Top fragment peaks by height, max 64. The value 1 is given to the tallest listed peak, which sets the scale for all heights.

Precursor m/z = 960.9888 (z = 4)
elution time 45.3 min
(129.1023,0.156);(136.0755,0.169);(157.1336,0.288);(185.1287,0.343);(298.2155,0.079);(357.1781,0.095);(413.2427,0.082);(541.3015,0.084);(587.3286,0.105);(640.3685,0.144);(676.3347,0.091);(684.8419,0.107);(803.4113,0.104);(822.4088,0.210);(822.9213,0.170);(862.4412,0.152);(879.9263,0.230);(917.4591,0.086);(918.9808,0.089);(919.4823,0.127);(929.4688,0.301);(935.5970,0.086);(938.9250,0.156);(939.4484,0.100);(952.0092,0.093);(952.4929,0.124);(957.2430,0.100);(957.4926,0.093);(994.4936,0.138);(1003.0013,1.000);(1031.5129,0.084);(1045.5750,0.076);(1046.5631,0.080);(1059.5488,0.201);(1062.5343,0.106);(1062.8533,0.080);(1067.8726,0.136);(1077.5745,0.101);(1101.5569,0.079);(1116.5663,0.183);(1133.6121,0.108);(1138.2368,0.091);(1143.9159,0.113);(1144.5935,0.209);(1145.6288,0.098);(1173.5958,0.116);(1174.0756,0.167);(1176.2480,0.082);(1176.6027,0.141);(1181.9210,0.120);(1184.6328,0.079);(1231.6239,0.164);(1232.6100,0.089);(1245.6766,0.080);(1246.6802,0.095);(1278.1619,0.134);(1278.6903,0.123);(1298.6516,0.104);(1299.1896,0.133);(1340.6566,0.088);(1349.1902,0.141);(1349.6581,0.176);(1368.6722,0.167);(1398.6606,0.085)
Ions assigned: 587.33 (y5) | 803.41 (y7 +SE) | 1031.51 (y9 +NN) | 1144.59 (y10 +L) | 1231.62 (y11 +S) | 1368.67 (y12 +H) | 684.84 (y12++) | 822.41 (y14++ +FK) | 879.93 (y15++ +D) | 929.47 (y16++ +V) | 1003.00 (y17++ +F) | 1059.55 (y18++ +I) | 1116.57 (y19++ +N) | 1173.60 (y20++ +N) | 1298.65 (y22++ +SY) | 1067.87 (y27+++) | 1181.92 (y30+++ +DQV) | 185.13 (b2 +AL) | 298.22 (b3 +L) | 413.24 (b4 +D) | 541.30 (b5 +Q) | 640.37 (b6 +V) | 917.46 (b8 +YN) | 1045.58 (b9 +K) | 1245.68 (b11 +VT) | 862.44 (b15++) | 918.98 (b16++ +I) | 1349.19 (b23++) | 676.33 (y12-NH3++) | 994.49 (y17-NH3++) | 1340.66 (b23-NH3++) | 157.13 (a2) | 357.18 (LDQ internal) | 136.08 (imm. Y) | 919.48 (b16++ M+1) | 1246.68 (b11 M+1)
Proposed sequence: ALLDQVYNKVTSYNNIFVDFKHSLNNSEANINR
Chance of being right: 99%
Lower-ranked matches: none
Mods: none; Intensity explained: 66%; Cleavages seen: 21 of 32; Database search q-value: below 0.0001; Protein's organism: Cellulophaga lytica; Order not shown by the fragments: A1-L2, Y7-N8, V10-T11, S12-Y13, F20-K21, S27-E28, A29-R33

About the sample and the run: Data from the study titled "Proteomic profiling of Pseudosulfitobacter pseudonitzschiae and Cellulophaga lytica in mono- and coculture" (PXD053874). Species in the dataset: Cellulophaga lytica and Pseudosulfitobacter pseudonitzschiae. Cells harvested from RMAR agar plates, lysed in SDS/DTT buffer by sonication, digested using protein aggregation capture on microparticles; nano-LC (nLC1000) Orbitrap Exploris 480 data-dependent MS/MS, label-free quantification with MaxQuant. Conditions of this sample: material: cells from agar colonies; medium: RMAR agar (1.2% agar). Peptides were generated by digestion with trypsin. Recorded with HCD fragmentation (instrument: Orbitrap Exploris 480).